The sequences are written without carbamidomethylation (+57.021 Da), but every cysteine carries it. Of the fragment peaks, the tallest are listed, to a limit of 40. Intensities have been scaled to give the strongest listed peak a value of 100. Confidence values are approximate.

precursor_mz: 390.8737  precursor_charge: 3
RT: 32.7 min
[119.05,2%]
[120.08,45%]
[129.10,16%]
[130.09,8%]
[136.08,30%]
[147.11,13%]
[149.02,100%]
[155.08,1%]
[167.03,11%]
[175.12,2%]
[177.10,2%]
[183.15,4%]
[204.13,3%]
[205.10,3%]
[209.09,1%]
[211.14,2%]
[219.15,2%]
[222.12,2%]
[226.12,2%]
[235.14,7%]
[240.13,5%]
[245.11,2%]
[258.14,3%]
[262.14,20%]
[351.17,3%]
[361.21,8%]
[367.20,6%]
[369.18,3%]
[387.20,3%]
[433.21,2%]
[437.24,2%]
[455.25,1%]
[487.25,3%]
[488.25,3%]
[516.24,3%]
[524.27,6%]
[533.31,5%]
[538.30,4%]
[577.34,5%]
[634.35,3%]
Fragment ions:
147.11  y1 +K
262.14  y2 +D
361.21  y3 +V
524.27  y4 +Y
258.14  b2 +EK
129.10  y1-H2O
130.09  y1-NH3
245.11  y2-NH3
240.13  b2-H2O
369.18  b3-H2O
516.24  b4-H2O
120.08  immonium F
136.08  immonium Y
What it could be:
- EKEFLYVDK | very strong, 99%
Molecular formula: C55H83N11O17
Mass error: +2.1 ppm
Explained intensity: 46%
Backbone bonds with an ion: 5 of 8
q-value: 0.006
Precursor neutral mass: 1169.599 Da

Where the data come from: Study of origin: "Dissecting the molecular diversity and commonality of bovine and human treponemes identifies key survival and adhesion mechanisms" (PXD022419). Sample conditions: organism: Treponema pedis; material: cell pellet. The sample was digested using trypsin. Instrument used: Q Exactive.